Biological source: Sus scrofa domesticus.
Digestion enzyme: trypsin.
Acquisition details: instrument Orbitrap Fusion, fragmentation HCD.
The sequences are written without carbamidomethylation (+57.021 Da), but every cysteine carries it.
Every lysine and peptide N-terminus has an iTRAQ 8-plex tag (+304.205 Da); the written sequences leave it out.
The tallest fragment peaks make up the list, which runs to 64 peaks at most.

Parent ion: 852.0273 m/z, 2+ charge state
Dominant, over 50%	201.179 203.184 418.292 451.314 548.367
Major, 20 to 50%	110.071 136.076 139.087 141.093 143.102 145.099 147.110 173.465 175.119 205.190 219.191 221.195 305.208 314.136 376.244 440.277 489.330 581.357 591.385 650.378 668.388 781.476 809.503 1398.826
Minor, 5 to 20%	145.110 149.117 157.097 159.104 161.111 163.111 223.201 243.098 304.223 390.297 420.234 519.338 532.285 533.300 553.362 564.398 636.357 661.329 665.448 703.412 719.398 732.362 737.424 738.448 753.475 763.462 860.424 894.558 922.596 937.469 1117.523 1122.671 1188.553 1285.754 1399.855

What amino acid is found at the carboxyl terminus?
It is lysine (K).

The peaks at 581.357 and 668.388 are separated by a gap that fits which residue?
Taking the difference yields 87.031, in agreement with serine (S), residue mass 87.032.

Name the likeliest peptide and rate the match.
LYSILGSTLK - 0.99

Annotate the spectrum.
451.314 (y1 +K), 564.398 (y2 +L), 665.448 (y3 +T), 809.503 (y5 +GS), 922.596 (y6 +L), 1285.754 (y9 +YSI), 418.292 (b1 +L), 581.357 (b2 +Y), 668.388 (b3 +S), 781.476 (b4 +I), 894.558 (b5 +L), 650.378 (b3-18), 763.462 (b4-18), 390.297 (a1), 553.362 (a2), 753.475 (a4), 136.076 (imm Y)

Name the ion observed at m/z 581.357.
m/z 581.357 is b2: the first 2 residues (LY), charge 1+.

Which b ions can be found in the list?
b1, b2, b3, b4 and b5.

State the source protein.
WD repeat-containing protein 1 (WDR1, A0A4X1SGI0), residues 471 to 480 (not unique: other genes encoding it, 3).

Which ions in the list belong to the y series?
y1, y2, y3, y5, y6 and y9.